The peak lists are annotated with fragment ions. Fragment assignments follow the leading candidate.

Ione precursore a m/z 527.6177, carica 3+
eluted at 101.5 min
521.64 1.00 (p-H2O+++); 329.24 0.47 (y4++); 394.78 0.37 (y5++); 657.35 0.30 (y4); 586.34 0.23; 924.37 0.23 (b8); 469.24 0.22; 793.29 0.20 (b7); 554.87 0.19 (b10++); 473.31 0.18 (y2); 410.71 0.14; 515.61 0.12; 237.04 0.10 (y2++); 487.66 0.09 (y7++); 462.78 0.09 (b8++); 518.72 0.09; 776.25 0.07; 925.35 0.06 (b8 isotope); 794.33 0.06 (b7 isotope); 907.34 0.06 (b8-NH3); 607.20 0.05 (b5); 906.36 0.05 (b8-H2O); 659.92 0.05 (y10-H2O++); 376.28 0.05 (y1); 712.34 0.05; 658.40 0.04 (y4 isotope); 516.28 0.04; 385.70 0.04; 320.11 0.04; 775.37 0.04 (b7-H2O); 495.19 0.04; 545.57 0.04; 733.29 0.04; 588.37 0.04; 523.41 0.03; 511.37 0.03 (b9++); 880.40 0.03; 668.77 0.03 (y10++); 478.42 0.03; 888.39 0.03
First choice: IMNTFSVMPSPK[TMT6plex], near certain, 99%
Modified residues: a TMT 6/10/11-plex tag on K12
Calculated monoisotopic mass: 1579.8305 Da
Error: +0.5 ppm
Bonds covered: 7 of 11
Neutral mass: 1579.831 Da
Order not fixed by the main ion series: I1-M2, N3-F5, S6-V7

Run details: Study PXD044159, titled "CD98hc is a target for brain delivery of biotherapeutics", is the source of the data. The material is from Homo sapiens. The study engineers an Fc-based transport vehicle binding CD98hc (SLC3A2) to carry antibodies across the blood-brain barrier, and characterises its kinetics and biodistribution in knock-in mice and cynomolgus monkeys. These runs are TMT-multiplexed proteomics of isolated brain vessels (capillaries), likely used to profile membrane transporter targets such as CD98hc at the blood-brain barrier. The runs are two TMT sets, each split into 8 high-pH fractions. enzyme=trypsin. Fragmentation by CID; spectra measured on Orbitrap Fusion. Expect fragment mass errors of up to 0.5 m/z.